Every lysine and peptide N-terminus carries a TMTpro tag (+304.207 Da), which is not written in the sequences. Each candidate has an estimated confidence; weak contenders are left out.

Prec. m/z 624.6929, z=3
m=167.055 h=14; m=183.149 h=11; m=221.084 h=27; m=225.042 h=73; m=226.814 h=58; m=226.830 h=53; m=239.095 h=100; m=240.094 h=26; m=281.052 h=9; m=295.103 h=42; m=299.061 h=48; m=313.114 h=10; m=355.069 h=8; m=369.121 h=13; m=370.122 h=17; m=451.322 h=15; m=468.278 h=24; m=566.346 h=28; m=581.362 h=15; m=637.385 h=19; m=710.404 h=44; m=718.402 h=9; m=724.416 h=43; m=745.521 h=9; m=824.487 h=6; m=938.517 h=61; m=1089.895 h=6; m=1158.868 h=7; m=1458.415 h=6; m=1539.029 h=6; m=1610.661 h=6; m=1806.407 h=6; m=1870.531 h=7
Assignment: YLEIDPLSADK [high]
PTMs: only the fixed ones; Chemical formula: C73[13C]14H140N14[15N]4O26; Precursor mass error: +1.7 ppm; Explained intensity: 30%; Bond coverage: 8 of 10; Residues the ladder does not order: I4-D5, P6-L7
Peaks accounted for: 938.517 b5+, 710.404 b3+, 724.416 y4+, 566.346 y2+, 468.278 b1+, 637.385 y3+, 581.362 b2+, 451.322 y1+

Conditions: The peptides result from digestion with trypsin. Mass spectrometer used: Orbitrap Fusion Lumos.